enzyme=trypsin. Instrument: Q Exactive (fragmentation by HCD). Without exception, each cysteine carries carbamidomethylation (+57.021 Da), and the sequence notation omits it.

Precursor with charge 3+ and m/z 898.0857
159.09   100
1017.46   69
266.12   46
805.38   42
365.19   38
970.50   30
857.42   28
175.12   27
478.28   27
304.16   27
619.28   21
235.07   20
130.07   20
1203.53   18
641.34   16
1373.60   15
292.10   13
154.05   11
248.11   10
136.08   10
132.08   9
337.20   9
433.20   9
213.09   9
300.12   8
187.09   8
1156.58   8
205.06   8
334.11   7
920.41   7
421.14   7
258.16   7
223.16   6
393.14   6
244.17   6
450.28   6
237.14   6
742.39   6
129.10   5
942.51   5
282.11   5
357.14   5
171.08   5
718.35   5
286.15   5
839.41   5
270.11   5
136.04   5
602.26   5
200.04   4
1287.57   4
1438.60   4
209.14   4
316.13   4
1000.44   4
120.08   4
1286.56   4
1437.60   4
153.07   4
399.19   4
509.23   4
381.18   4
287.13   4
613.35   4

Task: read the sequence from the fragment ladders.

Precursor (3+) at m/z 898.0857: neutral mass 2691.235 Da.

y series, C-terminal residue first, counted from water plus a proton (19.018):
y1 175.12: +156.10 = R
y2 304.16: +129.04 = E
y3 433.20: +129.04 = E
y4 619.28: +186.08 = W
y5 718.35: +99.07 = V
y6 805.38: +87.03 = S
y7 920.41: +115.03 = D
y8 1017.46: +97.05 = P
y? 1203.53: +186.07 = a gap consistent with W, or A + D, or E + G
y? 1437.60: +234.07 = a gap consistent with M(+15.99) + S
Difference between MH+ and the last y ion: 1254.64 = residues left unassigned

b series, N-terminal end first, starting from the mass of a proton (1.007):
b? 266.12: +265.11 = a gap consistent with H + Q
b? 365.19: +99.07 = V
b? 478.28: +113.09 = L/I
b? 641.34: +163.06 = Y
b? 742.39: +101.05 = T
b? 857.42: +115.03 = D
b? 970.50: +113.08 = L/I
b? 1156.58: +186.08 = W

Given the precursor mass, the b ion at 1156.58 and the y ion at 1437.60 break bonds that are 99.07 apart: V

Reading, N- to C-terminus: (265.11 Da)VLYTDLWV(234.07 Da)(186.07 Da)PDSVWEER (unresolved stretches are given as masses). Any L could be I.

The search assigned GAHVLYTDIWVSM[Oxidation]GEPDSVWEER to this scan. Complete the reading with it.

265.11: GAH, 265.117 by calculation
234.07: SM[Oxidation], 234.067 by calculation
186.07: GE, 186.064 by calculation
Total: 2691.228 Da calculated, 2691.235 Da from the precursor.

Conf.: 0.99
Peak identities: 136.08 [Imm-Y], 159.09 [Imm-W], 175.12 [y1], 205.06 [internal M[Oxidation]G], 209.14 [internal HV-CO], 213.09 [internal PD], 235.07 [internal SM[Oxidation]], 237.14 [internal HV], 248.11 [b3-H2O], 266.12 [b3], 282.11 [internal PDS-H2O], 286.15 [y2-H2O], 287.13 [y2-NH3], 292.10 [internal SM[Oxidation]G], 300.12 [internal PDS], 304.16 [y2], 316.13 [internal WE], 334.11 [internal M[Oxidation]GE], 337.20 [a4], 365.19 [b4], 399.19 [internal PDSV], 421.14 [internal SM[Oxidation]GE], 433.20 [y3], 450.28 [a5], 478.28 [b5], 509.23 [y8²⁺], 613.35 [a6], 619.28 [y4], 641.34 [b6], 718.35 [y5], 742.39 [b7], 805.38 [y6], 839.41 [b8-H2O], 857.42 [b8], 920.41 [y7], 942.51 [a9], 970.50 [b9], 1000.44 [y8-NH3], 1017.46 [y8], 1156.58 [b10], 1203.53 [y10], 1286.56 [y11-CH4SO], 1287.57 [y11-CH4SO 13C], 1373.60 [y12-CH4SO], 1437.60 [y12], 1438.60 [y12 13C]